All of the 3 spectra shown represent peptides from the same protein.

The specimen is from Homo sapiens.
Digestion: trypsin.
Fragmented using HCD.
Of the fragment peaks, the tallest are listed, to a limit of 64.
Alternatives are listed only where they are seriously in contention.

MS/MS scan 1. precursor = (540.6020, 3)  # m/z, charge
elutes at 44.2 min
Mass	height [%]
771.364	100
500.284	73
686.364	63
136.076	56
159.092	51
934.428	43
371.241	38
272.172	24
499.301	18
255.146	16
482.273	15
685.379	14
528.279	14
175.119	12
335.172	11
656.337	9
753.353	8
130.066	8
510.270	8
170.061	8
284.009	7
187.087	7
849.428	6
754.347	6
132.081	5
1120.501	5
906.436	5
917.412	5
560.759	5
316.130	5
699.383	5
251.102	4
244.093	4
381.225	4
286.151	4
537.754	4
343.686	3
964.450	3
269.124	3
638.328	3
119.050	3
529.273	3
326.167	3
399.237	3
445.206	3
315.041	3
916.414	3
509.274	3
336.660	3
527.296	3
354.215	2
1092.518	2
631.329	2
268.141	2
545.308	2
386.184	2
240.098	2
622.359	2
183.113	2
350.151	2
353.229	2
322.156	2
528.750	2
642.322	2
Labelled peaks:
y1: 175.119
y2: 272.172
y3: 371.241
y4: 500.284
y5: 686.364
y5^2: 343.686
y6: 849.428
y7: 964.450
y8: 1092.518
b2: 286.151
b3: 399.237
b4: 528.279
b5: 656.337
b6: 771.364
b6^2: 386.184
b7: 934.428
b8: 1120.501
b8^2: 560.759
y2-17: 255.146
y3-18: 353.229
y3-17: 354.215
y4-18: 482.273
y5-17^2: 335.172
y8-18^2: 537.754
b2-18: 268.141
b2-17: 269.124
b3-18: 381.225
b4-18: 510.270
b5-18: 638.328
b6-18: 753.353
b7-18: 916.414
a7: 906.436
QD internal: 244.093
WQ[+0.9840] internal: 316.130
YW-28 internal: 322.156
YW internal: 350.151
RIEQ internal: 527.296
immonium Y: 136.076
immonium W: 159.092
Best hit: ERIEQDYWQ[+0.9840]VPR - firm, 99%

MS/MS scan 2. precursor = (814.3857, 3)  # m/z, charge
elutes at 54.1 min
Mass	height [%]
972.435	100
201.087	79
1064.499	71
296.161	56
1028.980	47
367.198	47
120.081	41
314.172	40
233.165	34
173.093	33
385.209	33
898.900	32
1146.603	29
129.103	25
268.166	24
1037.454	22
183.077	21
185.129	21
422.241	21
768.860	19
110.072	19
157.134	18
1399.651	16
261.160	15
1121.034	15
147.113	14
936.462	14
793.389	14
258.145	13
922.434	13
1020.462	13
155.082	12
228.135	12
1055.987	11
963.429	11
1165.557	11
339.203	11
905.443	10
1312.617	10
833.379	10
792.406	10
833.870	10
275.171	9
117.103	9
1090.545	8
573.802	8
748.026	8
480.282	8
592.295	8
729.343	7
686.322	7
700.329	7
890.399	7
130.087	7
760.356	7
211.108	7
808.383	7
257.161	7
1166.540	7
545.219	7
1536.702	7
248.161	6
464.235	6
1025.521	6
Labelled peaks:
y1: 147.113
y2: 275.171
y3: 422.241
y6: 793.389
y7: 922.434
y8: 1037.454
y9: 1165.557
y10: 1312.617
y11: 1399.651
y11^2: 700.329
y12: 1536.702
y12^2: 768.860
y13^2: 833.379
y14^2: 898.900
y15^2: 972.435
y16^2: 1028.980
y17^2: 1064.499
y18^2: 1121.034
b2: 201.087
b3: 314.172
b4: 385.209
b8: 905.443
y1-18: 129.103
y1-17: 130.087
y2-18: 257.161
y2-17: 258.145
y15-18^2: 963.429
y16-17^2: 1020.462
y17-17^2: 1055.987
b2-18: 183.077
b3-18: 296.161
b4-18: 367.198
b5-18: 480.282
a2: 173.093
parent-18^3: 808.383
AI-28 internal: 157.134
AI internal: 185.129
IF-28 internal: 233.165
IF internal: 261.160
FMEH internal: 545.219
immonium H: 110.072
immonium F: 120.081
Best hit: EAIAIFMEHSFKDENQEFQK - firm, 99%

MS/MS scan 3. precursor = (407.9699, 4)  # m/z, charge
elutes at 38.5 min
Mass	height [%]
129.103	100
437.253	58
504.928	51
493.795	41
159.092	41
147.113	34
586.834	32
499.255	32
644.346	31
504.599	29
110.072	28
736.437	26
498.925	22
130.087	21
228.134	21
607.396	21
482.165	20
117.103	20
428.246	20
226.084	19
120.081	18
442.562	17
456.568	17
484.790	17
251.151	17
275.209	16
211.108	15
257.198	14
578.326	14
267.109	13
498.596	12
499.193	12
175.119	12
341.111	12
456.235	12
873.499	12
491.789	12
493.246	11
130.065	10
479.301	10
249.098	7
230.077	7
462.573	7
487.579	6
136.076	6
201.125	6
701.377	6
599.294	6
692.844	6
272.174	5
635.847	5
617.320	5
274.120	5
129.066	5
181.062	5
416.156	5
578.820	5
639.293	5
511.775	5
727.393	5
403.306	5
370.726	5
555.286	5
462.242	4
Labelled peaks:
y1: 147.113
y2: 275.209
y3: 403.306
y5: 607.396
y6: 736.437
y7: 873.499
y7^2: 437.253
y8^2: 493.795
y9^2: 586.834
y10^2: 644.346
y11^2: 701.377
b2: 228.134
y1-18: 129.103
y1-17: 130.087
y2-18: 257.198
y7-18^2: 428.246
y8-18^2: 484.790
y9-17^2: 578.326
b2-17: 211.108
ND internal: 230.077
HE-18 internal: 249.098
LH internal: 251.151
HE internal: 267.109
NDW internal: 416.156
immonium H: 110.072
immonium F: 120.081
immonium W: 159.092
Best hit: VQNDWLHEGFKKK - firm, 99%

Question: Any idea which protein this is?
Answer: Guanylate-binding protein 6 (GBP6, Q6ZN66).

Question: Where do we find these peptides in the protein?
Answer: EAIAIFMEHSFKDENQEFQK (362-381), ERIEQDYWQVPR (440-451), VQNDWLHEGFKKK (555-567).

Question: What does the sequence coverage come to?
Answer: Residues covered: 45; residues in the protein: 633; coverage: 7%.